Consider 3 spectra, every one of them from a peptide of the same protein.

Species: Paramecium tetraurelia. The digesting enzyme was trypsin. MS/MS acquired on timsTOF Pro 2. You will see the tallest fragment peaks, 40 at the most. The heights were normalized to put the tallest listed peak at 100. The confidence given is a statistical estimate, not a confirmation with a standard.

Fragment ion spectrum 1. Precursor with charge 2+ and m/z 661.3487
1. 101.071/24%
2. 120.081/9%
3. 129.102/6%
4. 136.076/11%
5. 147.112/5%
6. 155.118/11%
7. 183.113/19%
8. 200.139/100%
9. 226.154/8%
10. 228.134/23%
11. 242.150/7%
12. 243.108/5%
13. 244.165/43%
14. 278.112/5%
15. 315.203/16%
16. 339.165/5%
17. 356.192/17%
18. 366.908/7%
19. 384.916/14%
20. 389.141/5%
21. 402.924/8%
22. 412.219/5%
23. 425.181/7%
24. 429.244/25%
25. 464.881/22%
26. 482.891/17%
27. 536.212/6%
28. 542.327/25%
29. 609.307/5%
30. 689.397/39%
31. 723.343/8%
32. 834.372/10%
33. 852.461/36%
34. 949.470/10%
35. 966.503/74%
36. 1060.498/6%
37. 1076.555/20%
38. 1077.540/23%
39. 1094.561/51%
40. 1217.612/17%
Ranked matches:
1. NLQNYFLNAPK [0.99]
Assignments: 101.07 = imm Q, 120.08 = imm F, 129.10 = y1-H2O, 136.08 = imm Y, 147.11 = y1, 200.14 = a2, 226.15 = y2-H2O, 228.13 = b2, 242.15 = int(LQ), 243.11 = int(QN), 244.17 = y2, 278.11 = int(NY), 315.20 = y3, 339.17 = b3-NH3, 356.19 = b3, 412.22 = y4-NH3, 425.18 = int(NYF), 429.24 = y4, 542.33 = y5, 689.40 = y6, 852.46 = y7, 949.47 = y8-NH3, 966.50 = y8, 1077.54 = y9-NH3, 1094.56 = y9

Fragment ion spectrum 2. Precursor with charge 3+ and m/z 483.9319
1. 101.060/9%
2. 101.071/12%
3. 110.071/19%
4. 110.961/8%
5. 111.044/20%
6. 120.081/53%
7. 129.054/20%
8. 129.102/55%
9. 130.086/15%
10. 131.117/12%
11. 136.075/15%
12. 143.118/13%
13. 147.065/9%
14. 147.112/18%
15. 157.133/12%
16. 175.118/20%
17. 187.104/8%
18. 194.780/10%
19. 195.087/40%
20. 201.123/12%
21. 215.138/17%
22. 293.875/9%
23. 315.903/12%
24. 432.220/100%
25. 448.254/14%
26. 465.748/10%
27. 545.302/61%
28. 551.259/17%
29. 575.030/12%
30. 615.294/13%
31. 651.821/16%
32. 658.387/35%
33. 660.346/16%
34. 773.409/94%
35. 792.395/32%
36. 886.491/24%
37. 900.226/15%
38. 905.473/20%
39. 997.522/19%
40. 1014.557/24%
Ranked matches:
1. IQGHQIDLIQER [0.99]
Assignments: 101.07 = imm Q, 110.07 = imm H, 175.12 = y1, 195.09 = int(GH), 432.22 = y3, 545.30 = y4, 658.39 = y5, 660.35 = b6-NH3, 773.41 = y6, 792.40 = b7, 886.49 = y7, 905.47 = b8, 997.52 = y8-NH3, 1014.56 = y8

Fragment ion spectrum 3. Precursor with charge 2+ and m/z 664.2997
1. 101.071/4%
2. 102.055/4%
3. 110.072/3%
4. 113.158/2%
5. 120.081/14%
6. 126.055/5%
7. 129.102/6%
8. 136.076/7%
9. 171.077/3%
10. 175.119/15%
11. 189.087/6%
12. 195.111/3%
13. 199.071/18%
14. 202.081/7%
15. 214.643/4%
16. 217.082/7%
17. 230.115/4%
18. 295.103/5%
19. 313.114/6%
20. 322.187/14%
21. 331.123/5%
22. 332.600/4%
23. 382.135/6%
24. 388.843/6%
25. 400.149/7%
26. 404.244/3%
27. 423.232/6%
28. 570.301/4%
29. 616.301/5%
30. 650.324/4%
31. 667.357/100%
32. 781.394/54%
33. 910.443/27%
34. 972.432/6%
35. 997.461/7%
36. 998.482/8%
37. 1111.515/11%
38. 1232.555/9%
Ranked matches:
1. ESNSENPFTFR [0.99]
Assignments: 102.06 = a1, 120.08 = imm F, 175.12 = y1, 189.09 = a2, 199.07 = b2-H2O, 202.08 = int(SN), 217.08 = b2, 313.11 = b3-H2O, 322.19 = y2, 331.12 = b3, 400.15 = b4-H2O, 423.23 = y3, 570.30 = y4, 650.32 = y5-NH3, 667.36 = y5, 781.39 = y6, 910.44 = y7, 997.46 = y8, 1111.52 = y9

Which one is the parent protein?
B box-type domain-containing protein (GSPATT00028657001, A0BGF5).

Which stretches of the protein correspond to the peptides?
IQGHQIDLIQER (164-175), NLQNYFLNAPK (207-217), ESNSENPFTFR (497-507).

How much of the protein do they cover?
Coverage = 34/719 residues = 5%.